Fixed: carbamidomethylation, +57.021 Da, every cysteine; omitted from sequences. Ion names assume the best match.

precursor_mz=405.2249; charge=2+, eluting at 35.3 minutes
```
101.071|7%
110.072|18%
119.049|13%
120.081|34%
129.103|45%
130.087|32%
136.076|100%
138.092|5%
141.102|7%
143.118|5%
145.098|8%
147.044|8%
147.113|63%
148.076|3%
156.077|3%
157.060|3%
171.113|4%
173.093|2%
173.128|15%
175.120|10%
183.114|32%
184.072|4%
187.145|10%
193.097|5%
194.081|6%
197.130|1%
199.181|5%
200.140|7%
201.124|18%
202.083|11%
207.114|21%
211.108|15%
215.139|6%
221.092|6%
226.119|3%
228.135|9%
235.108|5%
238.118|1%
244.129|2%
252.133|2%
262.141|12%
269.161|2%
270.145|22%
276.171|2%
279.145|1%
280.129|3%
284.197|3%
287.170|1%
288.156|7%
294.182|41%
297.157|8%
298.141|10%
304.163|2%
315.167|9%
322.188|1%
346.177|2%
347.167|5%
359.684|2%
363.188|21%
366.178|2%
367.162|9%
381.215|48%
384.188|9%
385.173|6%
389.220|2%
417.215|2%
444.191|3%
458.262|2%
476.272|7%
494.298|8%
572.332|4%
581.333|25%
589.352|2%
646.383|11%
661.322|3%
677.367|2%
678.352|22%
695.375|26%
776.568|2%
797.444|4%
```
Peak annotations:
129.103	y1-H2O
130.087	y1-NH3
136.076	imm Y
147.113	y1
193.097	a2
221.092	b2
244.129	y2-H2O
262.141	y2
284.197	GLL internal
363.188	y3
458.262	y4-H2O
476.272	y4
572.332	y5-NH3
589.352	y5
646.383	y6
Best match: YGLLTDK, probability 0.99
Molecular formula: C37H60N8O12
Calculated monoisotopic mass: 808.4331 Da
Cleavages seen: 6 of 6
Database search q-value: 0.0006
From protein: Guanine deaminase (HMPREF9195_01258, A0AA87TF22)
Position in protein: 252-258
Likely also present: LNSLSFK (2+), giving b2 228.135, y2 294.182, b3 315.167, y3 381.215, y4 494.298, y5 581.333, y6 695.375

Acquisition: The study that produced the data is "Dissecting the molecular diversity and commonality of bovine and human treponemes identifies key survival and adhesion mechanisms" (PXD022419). Cell pellets lysed in SDS/DTT with heating and sonication, FASP digestion with trypsin, desalted; nanoLC on a 50 cm C18 column with a 90 min gradient; Q Exactive data-dependent top-10 HCD. Sample conditions: material: cell pellet. Enzyme: trypsin. Which instrument? Q Exactive.